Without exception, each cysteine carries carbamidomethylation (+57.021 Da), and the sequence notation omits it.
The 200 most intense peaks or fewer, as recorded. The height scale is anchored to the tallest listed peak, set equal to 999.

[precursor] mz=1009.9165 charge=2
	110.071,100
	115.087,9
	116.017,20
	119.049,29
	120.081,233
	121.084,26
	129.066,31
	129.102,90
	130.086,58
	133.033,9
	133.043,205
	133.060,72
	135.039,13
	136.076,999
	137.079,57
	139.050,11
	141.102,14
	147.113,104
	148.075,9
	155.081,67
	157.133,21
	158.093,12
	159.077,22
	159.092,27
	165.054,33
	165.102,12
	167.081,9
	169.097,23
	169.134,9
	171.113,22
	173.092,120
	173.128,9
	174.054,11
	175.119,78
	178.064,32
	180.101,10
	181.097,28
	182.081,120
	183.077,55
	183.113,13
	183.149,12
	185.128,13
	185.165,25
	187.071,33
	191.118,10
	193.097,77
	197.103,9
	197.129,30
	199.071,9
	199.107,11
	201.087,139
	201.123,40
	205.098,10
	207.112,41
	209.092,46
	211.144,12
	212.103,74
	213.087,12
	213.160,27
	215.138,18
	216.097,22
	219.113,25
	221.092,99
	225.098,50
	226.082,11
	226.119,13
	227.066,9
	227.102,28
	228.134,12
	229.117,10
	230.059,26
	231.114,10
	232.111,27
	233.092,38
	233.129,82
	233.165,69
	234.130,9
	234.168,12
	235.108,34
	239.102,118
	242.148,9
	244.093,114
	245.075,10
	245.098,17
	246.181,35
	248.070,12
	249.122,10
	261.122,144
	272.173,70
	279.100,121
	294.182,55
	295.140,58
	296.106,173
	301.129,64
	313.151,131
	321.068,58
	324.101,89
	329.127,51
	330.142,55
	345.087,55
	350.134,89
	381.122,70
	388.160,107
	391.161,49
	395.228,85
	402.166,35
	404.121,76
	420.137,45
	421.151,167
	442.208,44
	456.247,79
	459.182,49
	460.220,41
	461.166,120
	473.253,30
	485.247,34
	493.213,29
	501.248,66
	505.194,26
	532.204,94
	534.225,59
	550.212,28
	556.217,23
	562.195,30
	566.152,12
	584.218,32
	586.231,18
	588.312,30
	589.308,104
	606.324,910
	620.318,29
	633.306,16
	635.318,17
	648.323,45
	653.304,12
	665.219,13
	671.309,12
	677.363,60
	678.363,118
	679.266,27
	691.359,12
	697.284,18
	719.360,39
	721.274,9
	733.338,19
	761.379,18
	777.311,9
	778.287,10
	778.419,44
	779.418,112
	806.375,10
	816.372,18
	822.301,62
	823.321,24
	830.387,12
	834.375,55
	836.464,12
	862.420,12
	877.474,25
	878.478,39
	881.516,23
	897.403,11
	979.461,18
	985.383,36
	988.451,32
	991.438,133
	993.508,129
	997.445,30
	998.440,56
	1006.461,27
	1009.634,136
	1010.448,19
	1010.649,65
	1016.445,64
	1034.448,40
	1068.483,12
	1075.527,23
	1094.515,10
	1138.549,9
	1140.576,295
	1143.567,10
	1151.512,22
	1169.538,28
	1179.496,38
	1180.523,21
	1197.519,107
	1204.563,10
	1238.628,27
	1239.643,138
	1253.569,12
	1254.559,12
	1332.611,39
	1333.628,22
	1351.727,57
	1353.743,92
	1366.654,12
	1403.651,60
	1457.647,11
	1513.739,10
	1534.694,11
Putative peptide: EAYDAFLSHYPYCYGY
Posterior probability: 90%
Monoisotopic mass: 2017.8193 Da
Matched intensity: 32%
Bonds covered: 10 of 15
Cleavage: one end was not made by the enzyme
Order taken from the database: E1-A2, Y3-A5, L7-S8, P11-Y12
Assignments: 110.071: Imm-H; 120.081: Imm-F; 121.084: Imm-F+i; 133.043: Imm-C(cam); 136.076: Imm-Y; 137.079: Imm-Y+i; 173.092: a2; 182.081: y1; 183.077: b2-H2O; 201.087: b2; 221.092: y2-H2O; 239.102: y2; 350.134: int(AYD); 381.122: int(CYG); 388.160: int(SHY); 402.166: y3; 421.151: int(PYC); 461.166: b4-H2O; 485.247: int(FLSH); 501.248: int(LSHY); 532.204: b5-H2O; 550.212: b5; 562.195: y4; 584.218: int(YPYC); 679.266: b6-H2O; 697.284: b6; 897.403: b8; 985.383: y7; 1006.461: a9; 1016.445: b9-H2O; 1034.448: b9; 1197.519: b10; 1457.647: b12

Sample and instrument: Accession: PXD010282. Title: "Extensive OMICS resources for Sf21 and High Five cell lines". Species in the dataset: Spodoptera frugiperda and Trichoplusia ni. Experimental condition: strain: Sf21; material: cells; extract: tryptic peptides, high pH reversed-phase prefractionated; method: MaxQuant Andromeda peak list, HCD FTMS. Protease: trypsin. Fragments with a clear isotope pattern were recalculated as singly charged ions.